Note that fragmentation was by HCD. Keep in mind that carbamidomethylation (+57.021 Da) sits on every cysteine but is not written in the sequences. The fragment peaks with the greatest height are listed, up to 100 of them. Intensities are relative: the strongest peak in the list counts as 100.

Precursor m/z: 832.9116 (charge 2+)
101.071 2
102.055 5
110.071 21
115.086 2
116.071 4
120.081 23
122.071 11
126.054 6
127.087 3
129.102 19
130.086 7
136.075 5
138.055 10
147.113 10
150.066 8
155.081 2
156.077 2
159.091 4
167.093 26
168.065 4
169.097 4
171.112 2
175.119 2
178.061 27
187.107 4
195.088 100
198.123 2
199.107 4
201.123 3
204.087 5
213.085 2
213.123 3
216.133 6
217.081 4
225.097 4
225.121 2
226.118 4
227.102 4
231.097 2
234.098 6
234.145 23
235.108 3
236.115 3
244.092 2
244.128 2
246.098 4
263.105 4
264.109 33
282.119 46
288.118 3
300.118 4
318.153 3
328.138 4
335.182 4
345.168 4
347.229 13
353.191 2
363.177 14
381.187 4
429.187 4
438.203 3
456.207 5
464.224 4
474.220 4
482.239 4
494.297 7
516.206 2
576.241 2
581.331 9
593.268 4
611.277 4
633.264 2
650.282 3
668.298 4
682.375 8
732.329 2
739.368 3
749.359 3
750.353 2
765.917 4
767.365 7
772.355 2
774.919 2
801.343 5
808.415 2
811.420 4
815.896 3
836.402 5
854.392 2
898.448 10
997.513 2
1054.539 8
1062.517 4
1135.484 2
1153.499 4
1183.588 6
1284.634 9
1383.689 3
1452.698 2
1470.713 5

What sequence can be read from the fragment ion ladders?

Precursor at m/z 832.9116 and 2+, hence neutral mass 1663.809 Da.

The y-ion series, read from the C-terminus, with a start of 19.018 (water plus a proton):
y1 147.113: +128.095 = K
y2 234.145: +87.032 = S
y3 347.229: +113.084 = L/I
y4 494.297: +147.068 = F
y5 581.331: +87.034 = S
y6 682.375: +101.044 = T
y7 811.420: +129.045 = E
y8 898.448: +87.028 = S
y9 997.513: +99.065 = V
y10 1054.539: +57.026 = G
y11 1183.588: +129.049 = E
y12 1284.634: +101.046 = T
y13 1383.689: +99.055 = V
y14 1470.713: +87.024 = S
MH+ - last y ion: 194.10 = a gap consistent with P + P

b-ion ladder, read starting at the N-terminus, from a single proton (1.007):
b2 195.088: +194.081 = possibly G + H
b3 282.119: +87.031 = S
b4 381.187: +99.068 = V
b5 482.239: +101.052 = T
b6 611.277: +129.038 = E
b7 668.298: +57.021 = G
b8 767.365: +99.067 = V
b9 854.392: +87.027 = S

Putting the steps together: (194.081 Da)SVTEGVSETSFLSK. This is not a full sequence. L is written for L/I.

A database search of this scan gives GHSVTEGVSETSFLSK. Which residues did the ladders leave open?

GH accounts for the 194.081 gap (calc. 194.080).
Whole peptide: calculated 1663.805 Da, measured 1663.809.

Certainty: 0.99
Fragment assignments: y1+ = 147.113 | y2+ = 234.145 | y3+ = 347.229 | y4+ = 494.297 | y5+ = 581.331 | y6+ = 682.375 | y7+ = 811.420 | y8+ = 898.448 | y9+ = 997.513 | y10+ = 1054.539 | y11+ = 1183.588 | y12+ = 1284.634 | y13+ = 1383.689 | y14+ = 1470.713 | b2+ = 195.088 | b3+ = 282.119 | b4+ = 381.187 | b5+ = 482.239 | b6+ = 611.277 | b7+ = 668.298 | b8+ = 767.365 | b9+ = 854.392 | y1-H2O+ = 129.102 | y1-NH3+ = 130.086 | y2-H2O+ = 216.133 | b3-H2O+ = 264.109 | b4-H2O+ = 363.177 | b5-H2O+ = 464.224 | b6-H2O+ = 593.268 | b7-H2O+ = 650.282 | b8-H2O+ = 749.359 | b12-H2O+ = 1153.499 | a2+ = 167.093 | a4+ = 353.191 | a8+ = 739.368 | internal-SV-H2O = 169.097 | internal-SV = 187.107 | internal-VT = 201.123 | internal-TE-H2O = 213.085 | internal-SE = 217.081 | internal-HS = 225.097 | internal-GVS-H2O = 226.118 | internal-TE = 231.097 | internal-SF = 235.108 | internal-GVS = 244.128 | internal-TEG = 288.118 | imm(E) = 102.055 | imm(H) = 110.071 | imm(F) = 120.081